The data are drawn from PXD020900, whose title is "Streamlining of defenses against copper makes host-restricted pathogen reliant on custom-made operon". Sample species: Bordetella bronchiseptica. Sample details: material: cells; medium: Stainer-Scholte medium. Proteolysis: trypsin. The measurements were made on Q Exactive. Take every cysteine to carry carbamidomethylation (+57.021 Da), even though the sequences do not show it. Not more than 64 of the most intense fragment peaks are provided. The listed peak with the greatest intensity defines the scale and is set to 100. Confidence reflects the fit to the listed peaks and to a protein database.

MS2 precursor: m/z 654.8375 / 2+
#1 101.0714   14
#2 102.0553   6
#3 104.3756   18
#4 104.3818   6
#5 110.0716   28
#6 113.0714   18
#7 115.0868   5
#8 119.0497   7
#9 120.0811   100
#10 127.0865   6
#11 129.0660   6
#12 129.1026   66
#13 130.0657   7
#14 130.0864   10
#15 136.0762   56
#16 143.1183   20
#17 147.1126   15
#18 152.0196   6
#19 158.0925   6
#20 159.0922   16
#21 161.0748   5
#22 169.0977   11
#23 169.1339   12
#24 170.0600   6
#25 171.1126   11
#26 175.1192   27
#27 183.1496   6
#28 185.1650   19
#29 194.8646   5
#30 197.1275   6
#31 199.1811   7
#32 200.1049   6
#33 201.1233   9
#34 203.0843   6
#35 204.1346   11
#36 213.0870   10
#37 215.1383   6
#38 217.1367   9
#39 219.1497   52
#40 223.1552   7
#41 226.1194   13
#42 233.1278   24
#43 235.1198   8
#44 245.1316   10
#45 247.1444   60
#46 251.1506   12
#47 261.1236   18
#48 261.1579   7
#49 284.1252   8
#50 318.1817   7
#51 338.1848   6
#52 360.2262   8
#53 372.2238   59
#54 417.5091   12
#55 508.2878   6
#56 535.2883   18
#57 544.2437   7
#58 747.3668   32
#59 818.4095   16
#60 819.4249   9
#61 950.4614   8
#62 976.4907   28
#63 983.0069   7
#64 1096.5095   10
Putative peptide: VFIMAPDYPAGK
Estimated confidence: almost certain, 99%
Alternative assignments: none
Modified residues: none
Calculated monoisotopic mass: 1307.6584 Da
Backbone bonds with an ion: 8 of 11
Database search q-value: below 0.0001
From protein: Receptor family ligand-binding protein (L490_4244, A0ABR4RI99)
Neutral mass: 1307.660 Da
Order not shown by the fragments: V1-F2, P6-D7, P9-A10
Fragment ions: 147.1126 -> y1 +K; 204.1346 -> y2 +G; 372.2238 -> y4 +PA; 535.2883 -> y5 +Y; 747.3668 -> y7 +PD; 818.4095 -> y8 +A; 247.1444 -> b2 +VF; 360.2262 -> b3 +I; 129.1026 -> y1-H2O; 130.0864 -> y1-NH3; 219.1497 -> a2; 101.0714 -> internal-AG-CO; 129.0660 -> internal-AG; 169.0977 -> internal-AP; 203.0843 -> internal-MA; 213.0870 -> internal-PD; 217.1367 -> internal-IM-CO; 226.1194 -> internal-PAG; 233.1278 -> internal-YP-CO; 245.1316 -> internal-IM; 261.1236 -> internal-YP; 261.1579 -> internal-FI; 284.1252 -> internal-APD; 544.2437 -> internal-PDYPA; 120.0811 -> F immonium; 136.0762 -> Y immonium